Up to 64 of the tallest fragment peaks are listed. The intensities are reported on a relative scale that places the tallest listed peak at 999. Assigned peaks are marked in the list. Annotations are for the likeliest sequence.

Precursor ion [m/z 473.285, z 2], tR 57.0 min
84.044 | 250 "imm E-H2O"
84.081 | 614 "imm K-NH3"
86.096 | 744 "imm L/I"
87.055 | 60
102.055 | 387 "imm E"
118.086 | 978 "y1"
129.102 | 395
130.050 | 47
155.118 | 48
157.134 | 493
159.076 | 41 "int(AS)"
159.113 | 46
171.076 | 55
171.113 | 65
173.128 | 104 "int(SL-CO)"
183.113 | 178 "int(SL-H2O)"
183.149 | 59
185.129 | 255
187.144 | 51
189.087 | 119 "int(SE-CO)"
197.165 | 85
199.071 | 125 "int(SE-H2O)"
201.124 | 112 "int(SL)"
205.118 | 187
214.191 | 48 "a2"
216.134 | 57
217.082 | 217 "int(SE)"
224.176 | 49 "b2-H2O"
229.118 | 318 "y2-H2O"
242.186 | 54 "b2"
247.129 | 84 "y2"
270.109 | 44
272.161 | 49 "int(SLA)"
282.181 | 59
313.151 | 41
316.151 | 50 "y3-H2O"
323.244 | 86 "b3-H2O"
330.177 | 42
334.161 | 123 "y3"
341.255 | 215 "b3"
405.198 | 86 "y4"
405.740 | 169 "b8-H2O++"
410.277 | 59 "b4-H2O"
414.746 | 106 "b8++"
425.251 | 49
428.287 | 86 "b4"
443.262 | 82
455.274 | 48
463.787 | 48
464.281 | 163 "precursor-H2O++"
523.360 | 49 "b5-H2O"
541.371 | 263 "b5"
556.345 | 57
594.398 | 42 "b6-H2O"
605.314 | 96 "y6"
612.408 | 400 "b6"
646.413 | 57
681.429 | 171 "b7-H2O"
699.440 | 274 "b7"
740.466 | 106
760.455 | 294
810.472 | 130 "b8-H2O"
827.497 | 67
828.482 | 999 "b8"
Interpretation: KLVSLASEV - 99%
Mods: none
Elemental formula: C42H76N10O14
Share of listed intensity explained: 74%
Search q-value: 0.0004
Protein match: Membrane-bound acylglycerophosphatidylinositol O-acyltransferase MBOAT7 (MBOAT7, Q96N66)
Measured neutral mass: 944.555 Da
Probable second peptide in the scan: ALNSKILSV (2+), giving 185.129 is b2; 205.118 is y2; 646.413 is y6; 740.466 is b7; 760.455 is y7; 827.497 is b8

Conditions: Sample organism: Homo sapiens. Experimental condition: run type: fraction series; strain: SK-N-MC expressing HLA-A*02:01; material: cells; health: Ewing sarcoma; treatment: interferon gamma; dose: 100 IU/mL; time: 24 h; extract: HLA class I peptides (bb7.2 immunoprecipitation); fraction: 10. Digestion: none; peptides measured without protease treatment. Instrument: Orbitrap Fusion, HCD.